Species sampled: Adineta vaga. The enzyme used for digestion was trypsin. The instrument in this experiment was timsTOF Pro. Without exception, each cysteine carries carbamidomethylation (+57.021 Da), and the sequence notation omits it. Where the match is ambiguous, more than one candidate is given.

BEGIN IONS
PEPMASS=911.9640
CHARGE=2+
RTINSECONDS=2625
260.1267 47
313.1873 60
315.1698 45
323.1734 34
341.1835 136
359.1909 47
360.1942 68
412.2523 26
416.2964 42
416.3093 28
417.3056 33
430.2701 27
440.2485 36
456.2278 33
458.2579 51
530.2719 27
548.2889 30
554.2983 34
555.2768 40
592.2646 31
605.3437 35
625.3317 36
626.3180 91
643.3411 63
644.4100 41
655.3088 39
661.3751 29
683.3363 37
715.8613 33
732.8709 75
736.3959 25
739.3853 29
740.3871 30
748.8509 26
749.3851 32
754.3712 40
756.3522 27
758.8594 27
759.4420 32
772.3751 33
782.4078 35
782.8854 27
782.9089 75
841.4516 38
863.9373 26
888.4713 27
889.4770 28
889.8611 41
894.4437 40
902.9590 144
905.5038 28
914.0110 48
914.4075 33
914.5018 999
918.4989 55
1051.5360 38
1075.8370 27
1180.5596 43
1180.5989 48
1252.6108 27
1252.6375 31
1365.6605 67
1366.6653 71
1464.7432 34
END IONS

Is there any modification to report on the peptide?
Modifications to report: none.

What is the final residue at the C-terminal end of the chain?
Lysine, written K.

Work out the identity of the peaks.
ion	m/z
y3+ +IRK	416.2964
y5+ +LD	644.4100
y6+ +D	759.4420
y7+ +E	888.4713
y8+ +Y	1051.5360
y9+ +E	1180.5989
y10++ +A	626.3180
y11+ +N	1365.6605
y11++	683.3363
y12+ +V	1464.7432
y12++	732.8709
y13++ +V	782.4078
b3+ +TGT	260.1267
b4+ +V	359.1909
b5+ +V	458.2579
b7+ +NA	643.3411
b8+ +E	772.3751
b4-H2O+	341.1835
b5-H2O+	440.2485
b6-H2O+	554.2983
b6-NH3+	555.2768
b7-H2O+	625.3317
b8-H2O+	754.3712
precursor-H2O++	902.9590
VVN internal	313.1873
y7+ isotope	889.4770
y11+ isotope	1366.6653

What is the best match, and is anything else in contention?
TGTVVNAEYEDLDIRK [high, 99%]

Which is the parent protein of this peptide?
Uncharacterized protein (EDS130_LOCUS42899, A0A815THX7, Adineta ricciae), residues 54 to 69.